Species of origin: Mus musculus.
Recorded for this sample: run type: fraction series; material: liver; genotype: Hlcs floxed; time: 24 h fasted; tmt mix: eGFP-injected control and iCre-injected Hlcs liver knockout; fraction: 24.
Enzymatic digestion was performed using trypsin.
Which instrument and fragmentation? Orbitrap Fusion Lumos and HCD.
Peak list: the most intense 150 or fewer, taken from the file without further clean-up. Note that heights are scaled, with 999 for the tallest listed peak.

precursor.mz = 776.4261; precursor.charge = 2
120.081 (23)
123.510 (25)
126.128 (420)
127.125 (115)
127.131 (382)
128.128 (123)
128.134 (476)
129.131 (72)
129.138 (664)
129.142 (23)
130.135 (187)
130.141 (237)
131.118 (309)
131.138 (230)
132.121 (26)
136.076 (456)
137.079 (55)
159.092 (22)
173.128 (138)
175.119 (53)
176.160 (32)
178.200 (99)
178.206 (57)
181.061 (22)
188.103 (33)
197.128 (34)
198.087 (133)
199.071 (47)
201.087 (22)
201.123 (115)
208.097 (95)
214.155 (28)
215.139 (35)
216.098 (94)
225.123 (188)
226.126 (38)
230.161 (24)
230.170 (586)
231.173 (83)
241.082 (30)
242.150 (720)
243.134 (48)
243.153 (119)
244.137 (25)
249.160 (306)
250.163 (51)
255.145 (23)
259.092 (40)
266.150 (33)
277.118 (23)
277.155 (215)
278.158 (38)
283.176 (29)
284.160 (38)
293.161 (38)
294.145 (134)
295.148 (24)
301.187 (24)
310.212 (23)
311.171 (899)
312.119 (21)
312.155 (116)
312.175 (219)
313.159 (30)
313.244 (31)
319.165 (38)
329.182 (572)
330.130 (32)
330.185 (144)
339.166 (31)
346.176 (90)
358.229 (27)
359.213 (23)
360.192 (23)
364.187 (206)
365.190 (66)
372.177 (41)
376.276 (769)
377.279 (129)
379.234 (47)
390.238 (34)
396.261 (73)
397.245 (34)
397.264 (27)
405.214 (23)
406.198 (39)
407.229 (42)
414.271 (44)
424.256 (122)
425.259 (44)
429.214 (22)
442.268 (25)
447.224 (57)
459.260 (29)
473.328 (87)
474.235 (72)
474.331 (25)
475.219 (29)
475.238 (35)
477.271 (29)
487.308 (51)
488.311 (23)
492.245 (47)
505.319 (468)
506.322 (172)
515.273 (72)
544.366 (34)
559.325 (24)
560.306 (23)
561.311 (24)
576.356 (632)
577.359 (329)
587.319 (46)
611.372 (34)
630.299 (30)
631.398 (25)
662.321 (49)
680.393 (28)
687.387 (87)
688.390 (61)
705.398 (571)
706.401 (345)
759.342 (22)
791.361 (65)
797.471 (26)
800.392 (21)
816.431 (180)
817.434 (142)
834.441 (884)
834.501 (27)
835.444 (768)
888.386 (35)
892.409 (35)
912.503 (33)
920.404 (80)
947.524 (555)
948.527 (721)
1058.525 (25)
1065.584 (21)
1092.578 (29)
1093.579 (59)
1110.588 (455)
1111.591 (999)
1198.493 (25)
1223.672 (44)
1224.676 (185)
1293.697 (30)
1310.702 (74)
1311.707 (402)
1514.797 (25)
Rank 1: LQSIYIEEAEK(tmt) (99%)
Elemental formula: C67[13C]4H115N14[15N]O23
Bonds covered: 9 of 10
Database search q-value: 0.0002
Organism: Mus musculus
Neutral mass: 1550.838 Da
Order taken from the database: L1-Q2
Fragment ions: 376.276 (y1+ +K(tmt)), 505.319 (y2+ +E), 576.356 (y3+ +A), 705.398 (y4+ +E), 834.441 (y5+ +E), 947.524 (y6+ +I), 1110.588 (y7+ +Y), 1223.672 (y8+ +I), 1310.702 (y9+ +S), 242.150 (b2+ +LQ), 329.182 (b3+ +S), 442.268 (b4+ +I), 487.308 (y2-H2O+), 559.325 (y3-NH3+), 687.387 (y4-H2O+), 816.431 (y5-H2O+), 1092.578 (y7-H2O+), 225.123 (b2-NH3+), 311.171 (b3-H2O+), 312.155 (b3-NH3+), 424.256 (b4-H2O+), 587.319 (b5-H2O+), 214.155 (a2+), 301.187 (a3+), 414.271 (a4+), 173.128 (SI-CO internal), 188.103 (QS-CO internal), 198.087 (QS-H2O internal), 201.087 (EA internal), 201.123 (SI internal), 215.139 (IE-CO internal), 216.098 (QS internal), 241.082 (EE-H2O internal), 243.134 (IE internal), 249.160 (IY-CO internal), 259.092 (EE internal), 277.155 (IY internal), 312.119 (EEA-H2O internal), 330.130 (EEA internal), 346.176 (SIY-H2O internal), 364.187 (SIY internal), 372.177 (IEE internal), 390.238 (IYI internal), 406.198 (YIE internal), 477.271 (SIYI internal), 492.245 (QSIY internal), 136.076 (Imm-Y), 230.170 (tag ion), 126.128 (reporter), 127.125 (reporter), 127.131 (reporter), 128.128 (reporter), 128.134 (reporter), 129.131 (reporter), 129.138 (reporter), 129.142 (reporter), 130.135 (reporter), 130.141 (reporter), 131.138 (reporter), 137.079 (Imm-Y 13C), 226.126 (b2-NH3+ 13C), 231.173 (tag ion 13C), 243.153 (b2+ 13C), 250.163 (IY-CO internal 13C), 278.158 (IY internal 13C), 312.175 (b3-H2O+ 13C), 313.159 (b3-NH3+ 13C), 330.185 (b3+ 13C), 365.190 (SIY internal 13C), 377.279 (y1+ 13C), 425.259 (b4-H2O+ 13C), 488.311 (y2-H2O+ 13C), 506.322 (y2+ 13C), 577.359 (y3+ 13C), 688.390 (y4-H2O+ 13C), 706.401 (y4+ 13C), 817.434 (y5-H2O+ 13C), 835.444 (y5+ 13C)